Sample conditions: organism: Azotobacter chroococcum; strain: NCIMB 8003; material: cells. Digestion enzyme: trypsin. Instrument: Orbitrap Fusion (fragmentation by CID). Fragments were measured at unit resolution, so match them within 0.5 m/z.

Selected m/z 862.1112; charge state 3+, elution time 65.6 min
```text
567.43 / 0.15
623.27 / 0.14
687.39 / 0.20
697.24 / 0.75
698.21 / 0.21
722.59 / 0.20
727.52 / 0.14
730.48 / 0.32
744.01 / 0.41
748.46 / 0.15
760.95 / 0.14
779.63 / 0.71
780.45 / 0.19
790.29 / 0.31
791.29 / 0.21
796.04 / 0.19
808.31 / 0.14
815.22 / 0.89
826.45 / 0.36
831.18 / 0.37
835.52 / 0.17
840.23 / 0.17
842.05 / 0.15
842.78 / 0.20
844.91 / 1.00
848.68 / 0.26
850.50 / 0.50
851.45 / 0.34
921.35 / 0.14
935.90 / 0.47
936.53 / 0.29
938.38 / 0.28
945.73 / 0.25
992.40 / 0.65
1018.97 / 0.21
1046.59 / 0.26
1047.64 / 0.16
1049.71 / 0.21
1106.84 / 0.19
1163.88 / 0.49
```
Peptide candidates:
#1 EENDNLQLAALEQEEKQAATLAR, probability 90%
Formula: C107H178N32O42; Theoretical neutral mass: 2583.2776 Da; Measured neutral mass: 2583.312 Da; Order not shown by the fragments: D4-L6, Q7-L8, L11-E12, Q13-K16, Q17-R23
Identified fragments:
ion	m/z
y11²⁺	623.27
y12²⁺ or a6	687.39
b6-H2O	697.24
b6-H2O iso1	698.21
y7	730.48
y13²⁺	744.01
y14²⁺	779.63
y15²⁺	815.22
y17²⁺	935.90
b8-H2O	938.38
y18²⁺ or b17²⁺	992.40
y20²⁺	1106.84
y21²⁺	1163.88